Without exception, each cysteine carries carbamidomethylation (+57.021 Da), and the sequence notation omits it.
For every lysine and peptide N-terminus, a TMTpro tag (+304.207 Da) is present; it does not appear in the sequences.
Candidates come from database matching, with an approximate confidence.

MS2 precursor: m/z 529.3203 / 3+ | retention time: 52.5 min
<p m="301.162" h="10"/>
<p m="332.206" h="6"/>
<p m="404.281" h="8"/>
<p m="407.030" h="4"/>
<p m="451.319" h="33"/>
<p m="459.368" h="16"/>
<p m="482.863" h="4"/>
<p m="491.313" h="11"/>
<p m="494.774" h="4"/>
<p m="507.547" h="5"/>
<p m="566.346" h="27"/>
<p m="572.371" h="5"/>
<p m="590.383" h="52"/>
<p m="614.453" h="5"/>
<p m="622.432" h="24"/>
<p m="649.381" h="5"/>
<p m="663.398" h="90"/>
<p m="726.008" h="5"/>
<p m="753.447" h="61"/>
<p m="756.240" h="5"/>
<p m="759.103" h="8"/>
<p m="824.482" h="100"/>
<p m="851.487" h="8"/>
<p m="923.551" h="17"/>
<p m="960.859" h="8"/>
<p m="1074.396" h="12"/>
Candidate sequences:
- VSVYAVPDK - high
PTMs: only the fixed ones; Molecular formula: C61[13C]14H122N12[15N]4O20; Monoisotopic mass: 1584.9372 Da; Precursor error: +1.2 ppm; Share of listed intensity explained: 77%; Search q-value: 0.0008; Protein match: Endoplasmic reticulum aminopeptidase 1 (ERAP1, Q9NZ08); Position in protein: 267-275; Species: Homo sapiens; Measured neutral mass: 1584.939 Da
Explained peaks:
m/z 332.206: y3++
m/z 404.281: b1
m/z 451.319: y1
m/z 491.313: b2
m/z 566.346: y2
m/z 572.371: b3-H2O
m/z 590.383: b3
m/z 663.398: y3
m/z 753.447: b4
m/z 824.482: b5
m/z 923.551: b6

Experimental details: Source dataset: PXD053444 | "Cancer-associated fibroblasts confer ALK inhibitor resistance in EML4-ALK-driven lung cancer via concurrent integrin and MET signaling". The sample was sourced from Homo sapiens. Urea lysis, reduction/alkylation, Lys-C digestion, TMTpro 16-plex labelling, pooling, high-pH reversed-phase fractionation into 24 concatenated fractions; nanoLC C18 120-min gradient, Q Exactive HF-X, top-20 DDA.